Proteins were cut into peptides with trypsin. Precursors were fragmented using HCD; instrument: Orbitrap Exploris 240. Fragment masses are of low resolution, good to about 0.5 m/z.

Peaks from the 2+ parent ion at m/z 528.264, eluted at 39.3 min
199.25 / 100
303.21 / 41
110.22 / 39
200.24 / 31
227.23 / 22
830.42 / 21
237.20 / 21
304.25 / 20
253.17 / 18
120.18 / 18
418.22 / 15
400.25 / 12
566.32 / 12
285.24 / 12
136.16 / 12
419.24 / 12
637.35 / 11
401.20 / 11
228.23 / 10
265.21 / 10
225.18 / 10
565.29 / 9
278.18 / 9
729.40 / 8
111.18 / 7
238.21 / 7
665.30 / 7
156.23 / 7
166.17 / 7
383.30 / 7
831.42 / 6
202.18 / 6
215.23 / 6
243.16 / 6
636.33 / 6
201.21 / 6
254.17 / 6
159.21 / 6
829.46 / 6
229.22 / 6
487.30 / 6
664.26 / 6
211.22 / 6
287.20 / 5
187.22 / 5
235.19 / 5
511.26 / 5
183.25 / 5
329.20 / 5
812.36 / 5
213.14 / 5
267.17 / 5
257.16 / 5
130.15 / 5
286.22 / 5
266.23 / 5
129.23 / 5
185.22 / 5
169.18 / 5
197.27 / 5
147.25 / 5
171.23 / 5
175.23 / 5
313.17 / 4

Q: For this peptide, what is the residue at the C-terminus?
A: F, phenylalanine.

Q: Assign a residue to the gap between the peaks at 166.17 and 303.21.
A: Taking the difference yields 137.04, in agreement with histidine (H), residue mass 137.06.

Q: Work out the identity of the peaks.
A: 199.25 a2 | 303.21 y2 | 110.22 imm(H) | 227.23 b2 | 120.18 imm(F) | 418.22 y3 | 400.25 y3-H2O | 285.24 y2-H2O | 136.16 imm(Y) | 565.29 y4 | 166.17 y1 | 829.46 y6

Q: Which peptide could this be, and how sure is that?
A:
1. LITYFDHF, 99%

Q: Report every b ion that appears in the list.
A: b2.